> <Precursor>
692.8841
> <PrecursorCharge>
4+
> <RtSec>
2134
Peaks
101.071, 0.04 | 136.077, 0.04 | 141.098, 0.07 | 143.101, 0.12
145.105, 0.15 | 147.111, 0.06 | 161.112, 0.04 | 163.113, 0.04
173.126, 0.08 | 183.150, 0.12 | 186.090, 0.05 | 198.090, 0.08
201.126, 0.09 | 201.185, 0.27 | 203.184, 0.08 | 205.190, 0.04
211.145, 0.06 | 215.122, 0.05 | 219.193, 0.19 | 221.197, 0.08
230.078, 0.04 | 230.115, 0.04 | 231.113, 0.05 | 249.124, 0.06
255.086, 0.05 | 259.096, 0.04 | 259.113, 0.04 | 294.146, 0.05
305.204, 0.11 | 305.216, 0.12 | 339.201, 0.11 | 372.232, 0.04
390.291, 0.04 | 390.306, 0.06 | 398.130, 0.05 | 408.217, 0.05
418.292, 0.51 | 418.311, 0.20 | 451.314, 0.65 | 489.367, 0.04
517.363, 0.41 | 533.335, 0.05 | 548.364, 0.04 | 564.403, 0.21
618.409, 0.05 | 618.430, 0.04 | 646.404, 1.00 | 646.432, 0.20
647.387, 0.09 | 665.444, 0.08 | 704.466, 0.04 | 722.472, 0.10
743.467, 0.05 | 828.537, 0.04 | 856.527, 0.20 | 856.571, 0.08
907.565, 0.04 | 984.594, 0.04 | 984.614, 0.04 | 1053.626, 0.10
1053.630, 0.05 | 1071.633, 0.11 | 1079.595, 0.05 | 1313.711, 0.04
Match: (itraq8)-IVEPIQSIEFTQGDGGAGTIK(itraq8) (99%)
Mods: an iTRAQ 8-plex tag on the N-terminus and an iTRAQ 8-plex tag on K21; Elemental formula: C109[13C]14H202N30[15N]2O39; Precursor error: -5.2 ppm; Intensity explained: 56%; From protein: Bet v I/Major latex protein domain-containing protein (Ahy_B04g070186, A0A444ZFJ7); Protein positions: 34-54; Measured neutral mass: 2767.507 Da
Peak labels:
451.314,y1
564.403,y2
665.444,y3
722.472,y4
907.565,y7
1079.595,y9
418.292,b1
517.363,b2
646.404,b3
743.467,b4
984.594,b6
1071.633,b7
704.466,y4-H2O
1053.626,b7-H2O
390.306,a1
489.367,a2
618.409,a3
183.150,internal PI-CO
211.145,internal PI
230.078,internal GDG
230.115,internal TQ
231.113,internal FT-H2O
249.124,internal FT
339.201,internal PIQ
101.071,immonium Q

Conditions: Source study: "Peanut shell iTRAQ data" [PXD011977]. This sample is of Arachis hypogaea origin. Recorded for this sample: run type: fraction series; material: shell; extract: high-pH reversed-phase peptide fraction; itraq channels: mixed treatment conditions. Proteins were cut into peptides with trypsin. Instrument | TripleTOF 5600.